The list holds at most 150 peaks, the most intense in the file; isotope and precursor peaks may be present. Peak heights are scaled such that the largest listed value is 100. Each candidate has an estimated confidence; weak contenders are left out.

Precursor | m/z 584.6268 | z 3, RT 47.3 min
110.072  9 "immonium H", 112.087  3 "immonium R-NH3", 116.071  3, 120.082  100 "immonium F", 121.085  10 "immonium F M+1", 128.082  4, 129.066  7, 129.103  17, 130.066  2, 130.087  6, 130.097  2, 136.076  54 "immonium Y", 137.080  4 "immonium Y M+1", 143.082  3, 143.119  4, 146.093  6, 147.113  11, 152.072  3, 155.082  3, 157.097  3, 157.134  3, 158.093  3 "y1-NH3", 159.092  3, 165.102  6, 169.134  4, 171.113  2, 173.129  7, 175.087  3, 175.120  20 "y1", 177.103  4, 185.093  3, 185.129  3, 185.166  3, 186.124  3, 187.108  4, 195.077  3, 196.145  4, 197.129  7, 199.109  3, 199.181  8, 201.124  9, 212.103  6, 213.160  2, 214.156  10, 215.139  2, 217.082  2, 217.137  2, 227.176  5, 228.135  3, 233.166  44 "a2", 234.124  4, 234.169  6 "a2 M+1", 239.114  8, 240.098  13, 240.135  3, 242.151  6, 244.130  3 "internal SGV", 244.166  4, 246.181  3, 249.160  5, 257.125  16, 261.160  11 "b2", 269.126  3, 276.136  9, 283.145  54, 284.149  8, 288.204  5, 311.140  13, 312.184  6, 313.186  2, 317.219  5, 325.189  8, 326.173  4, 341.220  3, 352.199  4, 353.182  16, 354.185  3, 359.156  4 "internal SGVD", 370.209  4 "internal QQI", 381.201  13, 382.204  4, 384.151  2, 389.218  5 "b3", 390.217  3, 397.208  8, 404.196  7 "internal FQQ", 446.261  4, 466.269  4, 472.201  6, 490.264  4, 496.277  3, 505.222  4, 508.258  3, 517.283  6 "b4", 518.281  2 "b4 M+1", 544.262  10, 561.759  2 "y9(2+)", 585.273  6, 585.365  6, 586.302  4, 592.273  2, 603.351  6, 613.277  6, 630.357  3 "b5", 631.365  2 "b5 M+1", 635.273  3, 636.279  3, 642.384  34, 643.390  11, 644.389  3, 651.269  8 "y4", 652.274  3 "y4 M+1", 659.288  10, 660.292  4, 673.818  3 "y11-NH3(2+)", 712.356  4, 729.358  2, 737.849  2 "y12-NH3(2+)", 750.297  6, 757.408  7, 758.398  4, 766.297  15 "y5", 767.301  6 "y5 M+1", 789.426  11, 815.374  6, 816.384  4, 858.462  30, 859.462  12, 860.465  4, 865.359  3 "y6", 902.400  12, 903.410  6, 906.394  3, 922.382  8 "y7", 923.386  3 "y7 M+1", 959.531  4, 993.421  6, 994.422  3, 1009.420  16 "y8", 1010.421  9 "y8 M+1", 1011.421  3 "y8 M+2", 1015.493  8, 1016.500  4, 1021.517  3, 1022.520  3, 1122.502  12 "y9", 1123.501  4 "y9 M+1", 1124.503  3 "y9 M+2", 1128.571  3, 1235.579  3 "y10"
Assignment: LFQQILSGVDYC[Carbamidomethyl]H[Oxidation]R
Reliability: tentative

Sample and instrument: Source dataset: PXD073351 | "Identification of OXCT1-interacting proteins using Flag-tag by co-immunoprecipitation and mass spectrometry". Biological source: Homo sapiens. Sample conditions: strain: Huh7; material: cells; extract: Flag immunoprecipitate, in-gel trypsin digest. Enzyme: trypsin. The spectra come from Q Exactive HF-X, and fragmentation was by HCD.